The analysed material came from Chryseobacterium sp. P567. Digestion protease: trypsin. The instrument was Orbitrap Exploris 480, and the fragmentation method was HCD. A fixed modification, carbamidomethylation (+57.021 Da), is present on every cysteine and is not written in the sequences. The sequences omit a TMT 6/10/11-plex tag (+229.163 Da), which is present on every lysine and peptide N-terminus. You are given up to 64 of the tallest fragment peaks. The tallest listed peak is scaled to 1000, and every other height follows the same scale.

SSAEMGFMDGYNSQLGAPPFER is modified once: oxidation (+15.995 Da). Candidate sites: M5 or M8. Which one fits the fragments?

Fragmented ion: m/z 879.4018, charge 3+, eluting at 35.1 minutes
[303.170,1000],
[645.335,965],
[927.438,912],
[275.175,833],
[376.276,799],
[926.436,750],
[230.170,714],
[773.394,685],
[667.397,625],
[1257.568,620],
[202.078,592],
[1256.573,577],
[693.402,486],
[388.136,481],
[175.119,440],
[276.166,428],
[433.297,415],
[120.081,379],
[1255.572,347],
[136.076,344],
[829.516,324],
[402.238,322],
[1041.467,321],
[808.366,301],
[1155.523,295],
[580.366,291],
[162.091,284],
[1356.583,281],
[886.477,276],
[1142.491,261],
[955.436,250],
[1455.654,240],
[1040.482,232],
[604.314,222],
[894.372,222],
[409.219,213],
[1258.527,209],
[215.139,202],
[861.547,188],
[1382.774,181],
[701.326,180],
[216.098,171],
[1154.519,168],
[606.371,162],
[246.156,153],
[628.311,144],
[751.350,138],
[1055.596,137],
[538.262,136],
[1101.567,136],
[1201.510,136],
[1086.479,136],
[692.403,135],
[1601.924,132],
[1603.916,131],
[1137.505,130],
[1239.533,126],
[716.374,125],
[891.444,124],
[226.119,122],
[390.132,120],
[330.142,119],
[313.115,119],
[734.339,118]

Site assignment: M5 (SSAEM[+15.9949]GFMDGYNSQLGAPPFER). Ion evidence (b5 at 751.350, b6 at 808.366 and b7 at 955.436) fits M5, not M8.

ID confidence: very strong
Fragment ions:
immonium F 120.081
immonium Y 136.076
y1 175.119
y3 2+ 226.119
cleaved tag 230.170
int(NSQ) 330.142
b4 604.314
y5-NH3 628.311
y5 645.335
y6 716.374
b5 751.350
y7 773.394
b6 808.366
y8 886.477
b7-CH4SO 891.444
a7 927.438
b7 955.436
b8 1086.479
y10 1101.567
b9-CH4SO 1137.505
b9 1201.510
b10 1258.527